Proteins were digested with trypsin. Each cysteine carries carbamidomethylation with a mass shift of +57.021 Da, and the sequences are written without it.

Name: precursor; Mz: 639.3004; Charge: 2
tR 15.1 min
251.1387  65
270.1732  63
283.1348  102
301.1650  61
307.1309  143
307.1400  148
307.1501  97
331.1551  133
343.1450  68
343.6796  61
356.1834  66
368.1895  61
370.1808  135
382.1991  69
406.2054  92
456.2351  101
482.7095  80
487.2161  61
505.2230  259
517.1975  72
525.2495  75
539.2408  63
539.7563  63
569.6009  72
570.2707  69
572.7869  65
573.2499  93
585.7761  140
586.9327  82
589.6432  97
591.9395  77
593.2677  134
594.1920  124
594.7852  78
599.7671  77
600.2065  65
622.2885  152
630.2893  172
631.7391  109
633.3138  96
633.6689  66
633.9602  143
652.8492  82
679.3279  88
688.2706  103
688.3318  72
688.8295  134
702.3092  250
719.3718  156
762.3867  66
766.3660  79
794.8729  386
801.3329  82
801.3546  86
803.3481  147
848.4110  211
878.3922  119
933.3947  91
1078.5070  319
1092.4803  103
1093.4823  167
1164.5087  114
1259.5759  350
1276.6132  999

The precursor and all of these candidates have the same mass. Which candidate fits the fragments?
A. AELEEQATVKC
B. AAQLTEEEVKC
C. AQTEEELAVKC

Best fit: C

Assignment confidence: near certain
Annotated peaks: 283.1348: b3-18; 307.1400: y2; 406.2054: y3; 539.7563: y9(2+); 594.7852: y10-18(2+); 630.2893: p-18(2+); 688.2706: b6; 719.3718: y6; 801.3546: b7; 848.4110: y7; 1078.5070: y9